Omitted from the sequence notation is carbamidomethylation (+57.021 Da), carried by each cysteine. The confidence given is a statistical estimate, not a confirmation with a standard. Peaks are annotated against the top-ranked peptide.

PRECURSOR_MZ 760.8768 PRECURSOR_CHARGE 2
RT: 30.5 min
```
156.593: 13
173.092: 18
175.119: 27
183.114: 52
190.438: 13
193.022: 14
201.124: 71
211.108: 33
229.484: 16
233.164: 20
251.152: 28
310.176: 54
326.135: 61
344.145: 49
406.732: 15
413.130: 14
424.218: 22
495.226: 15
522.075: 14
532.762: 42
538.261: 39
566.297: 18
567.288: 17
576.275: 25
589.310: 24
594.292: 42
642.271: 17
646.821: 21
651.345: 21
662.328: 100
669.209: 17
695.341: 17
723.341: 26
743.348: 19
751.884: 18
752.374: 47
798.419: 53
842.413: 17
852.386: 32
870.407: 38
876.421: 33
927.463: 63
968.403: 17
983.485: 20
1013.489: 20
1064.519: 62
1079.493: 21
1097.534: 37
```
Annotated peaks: {"310.176": "y2", "424.218": "y3", "538.261": "y4", "651.345": "y5", "798.419": "y6", "927.463": "y7", "1064.519": "y8", "532.762": "y8++", "589.310": "y9++", "646.821": "y10++", "344.145": "b3", "594.292": "b5", "723.341": "b6", "870.407": "b7", "983.485": "b8", "1097.534": "b9", "211.108": "b2-H2O", "326.135": "b3-H2O", "576.275": "b5-H2O", "852.386": "b7-H2O", "201.124": "a2", "566.297": "a5", "695.341": "a6", "842.413": "a7", "752.374": "precursor-NH3++", "251.152": "internal LH", "495.226": "internal DLHE"}
Proposed sequence: EVDLHEFINNYK - 99%
Mods: none
Formula: C69H101N17O22
Backbone bonds with an ion: 9 of 11
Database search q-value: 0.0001
Precursor neutral mass: 1519.739 Da

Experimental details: Experimental condition: organism: Plasmodium falciparum; strain: NF54; extract: streptavidin pull-down of biotinylated proteins; method: nanoLC-MS/MS Orbitrap Exploris 480 DDA positive mode. Digestion: trypsin. Fragmented by HCD.